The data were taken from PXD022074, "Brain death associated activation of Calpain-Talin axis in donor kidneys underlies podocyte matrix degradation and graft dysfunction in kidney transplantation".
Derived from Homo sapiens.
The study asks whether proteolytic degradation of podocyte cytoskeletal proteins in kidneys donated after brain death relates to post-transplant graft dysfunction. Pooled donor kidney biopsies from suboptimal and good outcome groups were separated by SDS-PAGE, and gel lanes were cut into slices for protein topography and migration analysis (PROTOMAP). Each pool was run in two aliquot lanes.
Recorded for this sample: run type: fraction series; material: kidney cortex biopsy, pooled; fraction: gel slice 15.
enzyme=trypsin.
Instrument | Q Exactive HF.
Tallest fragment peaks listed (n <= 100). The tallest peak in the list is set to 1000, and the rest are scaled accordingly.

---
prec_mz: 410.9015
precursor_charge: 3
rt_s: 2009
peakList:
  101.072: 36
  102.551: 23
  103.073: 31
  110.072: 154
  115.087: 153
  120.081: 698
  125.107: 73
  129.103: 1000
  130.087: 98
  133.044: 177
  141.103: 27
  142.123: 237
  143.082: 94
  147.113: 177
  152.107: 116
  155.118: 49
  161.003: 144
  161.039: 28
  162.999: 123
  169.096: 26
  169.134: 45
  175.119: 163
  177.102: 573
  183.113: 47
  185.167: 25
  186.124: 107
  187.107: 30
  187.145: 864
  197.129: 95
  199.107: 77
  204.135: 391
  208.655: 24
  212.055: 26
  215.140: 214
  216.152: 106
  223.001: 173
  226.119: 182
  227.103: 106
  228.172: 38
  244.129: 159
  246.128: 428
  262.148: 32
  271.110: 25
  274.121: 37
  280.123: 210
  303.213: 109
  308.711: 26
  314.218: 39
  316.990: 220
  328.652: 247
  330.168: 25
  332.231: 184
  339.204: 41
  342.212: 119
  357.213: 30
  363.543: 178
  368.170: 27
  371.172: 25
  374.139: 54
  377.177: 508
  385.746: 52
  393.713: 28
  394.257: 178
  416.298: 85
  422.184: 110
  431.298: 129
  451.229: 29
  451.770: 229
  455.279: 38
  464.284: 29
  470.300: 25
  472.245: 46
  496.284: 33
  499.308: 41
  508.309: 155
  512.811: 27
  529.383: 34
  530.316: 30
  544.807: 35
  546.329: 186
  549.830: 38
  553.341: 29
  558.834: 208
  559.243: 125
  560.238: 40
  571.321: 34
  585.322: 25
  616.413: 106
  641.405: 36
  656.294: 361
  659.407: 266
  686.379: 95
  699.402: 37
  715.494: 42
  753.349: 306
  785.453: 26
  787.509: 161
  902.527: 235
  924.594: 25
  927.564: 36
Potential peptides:
1. AAPEM(ox)VSLLKR 90%
Elemental formula: C53H95N15O16S; Monoisotopic mass: 1229.6802 Da; Mass error: +2.0 ppm; Intensity explained: 9%; Bond coverage: 8 of 10; Protein's organism: Homo sapiens; Order taken from the database: E4-M5
Peak assignments: 363.543 y9³⁺ | 175.119 y1 | 115.087 a2 | 303.213 y2 | 616.413 y5 | 143.082 b2 | 416.298 y3 | 715.494 y6 | 927.564 y8-CH4SO | 544.807 y9²⁺ | 571.321 y10-H2O²⁺ | 529.383 y4 | 496.284 y8²⁺ | 464.284 y8-CH4SO²⁺ | 512.811 y9-CH4SO²⁺ | 308.711 y5²⁺ | 208.655 y3²⁺
Probable co-eluting peptide: LTLDKLDVKGK, charge 3, m/z 410.59; its peaks: 147.113 y1 | 204.135 y2 | 215.140 b2 | 332.231 y3 | 431.298 y4 | 546.329 y5 | 659.407 y6 | 787.509 y7 | 902.527 y8